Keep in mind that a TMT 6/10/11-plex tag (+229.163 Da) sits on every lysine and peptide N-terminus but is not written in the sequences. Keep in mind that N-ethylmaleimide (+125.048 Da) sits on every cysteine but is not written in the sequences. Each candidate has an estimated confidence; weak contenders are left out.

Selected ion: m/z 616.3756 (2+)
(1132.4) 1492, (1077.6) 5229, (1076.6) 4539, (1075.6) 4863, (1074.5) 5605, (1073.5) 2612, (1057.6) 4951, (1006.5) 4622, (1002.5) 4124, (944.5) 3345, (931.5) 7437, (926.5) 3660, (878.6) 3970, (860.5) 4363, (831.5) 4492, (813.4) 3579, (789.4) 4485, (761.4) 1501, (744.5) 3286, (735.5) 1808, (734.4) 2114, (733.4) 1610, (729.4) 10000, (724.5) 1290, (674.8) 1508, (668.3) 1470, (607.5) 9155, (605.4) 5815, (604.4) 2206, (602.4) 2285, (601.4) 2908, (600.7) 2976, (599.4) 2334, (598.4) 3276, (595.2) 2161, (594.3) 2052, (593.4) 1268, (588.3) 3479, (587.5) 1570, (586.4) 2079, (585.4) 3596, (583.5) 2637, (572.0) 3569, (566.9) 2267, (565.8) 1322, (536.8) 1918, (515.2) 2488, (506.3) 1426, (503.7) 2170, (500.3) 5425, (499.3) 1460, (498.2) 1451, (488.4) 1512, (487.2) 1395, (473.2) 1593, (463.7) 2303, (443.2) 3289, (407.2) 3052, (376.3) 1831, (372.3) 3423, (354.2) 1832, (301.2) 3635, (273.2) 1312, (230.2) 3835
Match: AAAGLMSLLR (confidence 0.99)
Elemental formula: C51[13C]4H99N14[15N]O14S; Precursor mass error: +3.7 ppm; Intensity explained: 35%; Cleavages seen: 8 of 9; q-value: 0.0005; From protein: Isoform 2 of Cell division cycle protein 27 homolog (Cdc27, A2A6Q5-2)
Marked peaks: [(273.2, "a(1)"), (301.2, "b(1)"), (354.2, "b(2)-H2O"), (372.3, "b(2)"), (443.2, "b(3)"), (488.4, "y(4)"), (500.3, "b(4)"), (607.5, "prec-H2O 2+"), (744.5, "b(6)"), (789.4, "y(7)"), (813.4, "b(7)-H2O"), (831.5, "b(7)"), (860.5, "y(8)"), (926.5, "b(8)-H2O"), (931.5, "y(9)"), (944.5, "b(8)"), (1057.6, "b(9)")]

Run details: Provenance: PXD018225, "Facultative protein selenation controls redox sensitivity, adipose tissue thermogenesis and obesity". The origin of the sample is Mus musculus. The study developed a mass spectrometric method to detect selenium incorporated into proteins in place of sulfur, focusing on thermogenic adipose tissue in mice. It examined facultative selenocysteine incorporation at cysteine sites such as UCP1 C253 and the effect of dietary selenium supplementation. Digestion: trypsin. MS instrument: LTQ Orbitrap Velos | fragmentation: CID. Fragment tolerance: 0.5 m/z.